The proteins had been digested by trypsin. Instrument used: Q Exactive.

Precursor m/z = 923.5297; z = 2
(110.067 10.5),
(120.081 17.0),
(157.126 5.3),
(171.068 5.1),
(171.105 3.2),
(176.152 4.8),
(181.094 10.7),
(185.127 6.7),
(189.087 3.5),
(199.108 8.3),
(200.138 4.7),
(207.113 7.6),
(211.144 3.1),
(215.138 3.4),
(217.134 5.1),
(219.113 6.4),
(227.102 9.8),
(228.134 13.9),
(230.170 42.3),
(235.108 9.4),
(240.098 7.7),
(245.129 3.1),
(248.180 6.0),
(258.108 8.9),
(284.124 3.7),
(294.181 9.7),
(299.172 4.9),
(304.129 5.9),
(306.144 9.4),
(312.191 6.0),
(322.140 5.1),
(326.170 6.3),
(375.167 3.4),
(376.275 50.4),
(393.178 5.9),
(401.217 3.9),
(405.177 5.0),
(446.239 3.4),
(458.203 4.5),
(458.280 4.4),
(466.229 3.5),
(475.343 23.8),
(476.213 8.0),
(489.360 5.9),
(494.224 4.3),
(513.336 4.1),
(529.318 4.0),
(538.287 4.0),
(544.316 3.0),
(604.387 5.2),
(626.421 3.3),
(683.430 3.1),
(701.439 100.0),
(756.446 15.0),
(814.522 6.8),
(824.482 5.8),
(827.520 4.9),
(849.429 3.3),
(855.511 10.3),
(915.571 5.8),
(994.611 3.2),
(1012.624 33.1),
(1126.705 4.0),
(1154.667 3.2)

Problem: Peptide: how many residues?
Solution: The peptide has 15 residues.

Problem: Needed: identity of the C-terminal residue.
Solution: The residue is lysine (K).

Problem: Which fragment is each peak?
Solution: 376.275 = y(1), 475.343 = y(2), 604.387 = y(3), 701.439 = y(4), 814.522 = y(5), 915.571 = y(6), 1012.624 = y(7), 189.087 = b(2), 494.224 = b(5), 683.430 = y(4)-H2O, 994.611 = y(7)-H2O, 258.108 = b(3)-H2O, 405.177 = b(4)-H2O, 476.213 = b(5)-H2O, 466.229 = a(5), 185.127 = int AL, 199.108 = int PT, 200.138 = int LN-CO, 207.113 = int SF-CO, 211.144 = int LP, 215.138 = int TL, 219.113 = int FA, 227.102 = int PE, 228.134 = int LN, 235.108 = int SF, 294.181 = int LPT-H2O, 299.172 = int ALN, 304.129 = int SSF-H2O, 306.144 = int SFA, 312.191 = int LPT, 322.140 = int SSF, 326.170 = int PEV, 393.178 = int SSFA, 446.239 = int FALN, 538.287 = int PTLPE, 120.081 = Imm-F, 230.170 = intact tag

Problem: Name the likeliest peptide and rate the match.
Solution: TSSFALNLPTLPEVK[TMT6plex]
Estimated probability: 0.99

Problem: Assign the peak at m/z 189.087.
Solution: m/z 189.087 corresponds to b(2), i.e. the first 2 residues (TS), charge 1+.